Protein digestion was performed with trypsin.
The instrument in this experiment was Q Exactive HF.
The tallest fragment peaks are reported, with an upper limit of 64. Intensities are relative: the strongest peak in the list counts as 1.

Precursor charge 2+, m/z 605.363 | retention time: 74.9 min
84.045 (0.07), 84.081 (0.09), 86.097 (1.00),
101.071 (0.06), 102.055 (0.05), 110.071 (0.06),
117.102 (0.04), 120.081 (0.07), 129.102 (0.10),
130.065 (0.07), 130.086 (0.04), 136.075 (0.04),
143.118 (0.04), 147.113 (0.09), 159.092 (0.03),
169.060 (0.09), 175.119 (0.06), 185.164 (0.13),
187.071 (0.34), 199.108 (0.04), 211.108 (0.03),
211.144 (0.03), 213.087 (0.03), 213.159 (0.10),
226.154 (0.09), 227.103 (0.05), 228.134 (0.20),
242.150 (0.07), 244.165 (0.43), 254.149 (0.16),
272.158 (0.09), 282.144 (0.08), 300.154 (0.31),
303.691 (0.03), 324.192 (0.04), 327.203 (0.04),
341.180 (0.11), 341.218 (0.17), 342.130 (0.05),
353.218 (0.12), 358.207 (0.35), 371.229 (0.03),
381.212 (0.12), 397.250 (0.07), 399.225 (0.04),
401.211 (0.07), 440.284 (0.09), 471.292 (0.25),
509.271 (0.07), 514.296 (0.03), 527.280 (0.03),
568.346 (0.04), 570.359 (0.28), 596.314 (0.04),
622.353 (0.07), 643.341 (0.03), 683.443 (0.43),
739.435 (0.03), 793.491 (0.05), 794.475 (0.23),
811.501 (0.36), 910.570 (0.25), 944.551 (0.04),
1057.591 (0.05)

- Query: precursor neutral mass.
  1208.711 Da, found by subtracting 1.00728 from the m/z and multiplying the difference by 2.

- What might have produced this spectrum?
  EGIVQLVINPK, very strong, 99%

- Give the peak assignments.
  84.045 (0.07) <immonium E-H2O>, 84.081 (0.09) <immonium K-NH3>, 86.097 (1.00) <immonium L/I>,
101.071 (0.06) <immonium Q>, 102.055 (0.05) <a1>, 110.071 (0.06) <?>,
117.102 (0.04) <?>, 120.081 (0.07) <?>, 129.102 (0.10) <y1-H2O>,
130.065 (0.07) <?>, 130.086 (0.04) <y1-NH3>, 136.075 (0.04) <?>,
143.118 (0.04) <?>, 147.113 (0.09) <y1>, 159.092 (0.03) <?>,
169.060 (0.09) <b2-H2O>, 175.119 (0.06) <?>, 185.164 (0.13) <int(IV-CO)>,
187.071 (0.34) <b2>, 199.108 (0.04) <?>, 211.108 (0.03) <?>,
211.144 (0.03) <?>, 213.087 (0.03) <?>, 213.159 (0.10) <int(IV)>,
226.154 (0.09) <y2-H2O>, 227.103 (0.05) <?>, 228.134 (0.20) <int(VQ)>,
242.150 (0.07) <int(QL)>, 244.165 (0.43) <y2>, 254.149 (0.16) <?>,
272.158 (0.09) <a3>, 282.144 (0.08) <b3-H2O>, 300.154 (0.31) <b3>,
303.691 (0.03) <?>, 324.192 (0.04) <?>, 327.203 (0.04) <int(VIN)>,
341.180 (0.11) <y3-NH3>, 341.218 (0.17) <int(IVQ)>, 342.130 (0.05) <?>,
353.218 (0.12) <?>, 358.207 (0.35) <y3>, 371.229 (0.03) <a4>,
381.212 (0.12) <b4-H2O>, 397.250 (0.07) <?>, 399.225 (0.04) <b4>,
401.211 (0.07) <?>, 440.284 (0.09) <int(VQLV)>, 471.292 (0.25) <y4>,
509.271 (0.07) <b5-H2O>, 514.296 (0.03) <?>, 527.280 (0.03) <b5>,
568.346 (0.04) <?>, 570.359 (0.28) <y5>, 596.314 (0.04) <?>,
622.353 (0.07) <b6-H2O>, 643.341 (0.03) <?>, 683.443 (0.43) <y6>,
739.435 (0.03) <b7>, 793.491 (0.05) <?>, 794.475 (0.23) <y7-NH3>,
811.501 (0.36) <y7>, 910.570 (0.25) <y8>, 944.551 (0.04) <?>,
1057.591 (0.05) <?>

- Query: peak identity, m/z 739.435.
  The ion at m/z 739.435 is b7, corresponding to the first 7 residues (EGIVQLV), charge 1+.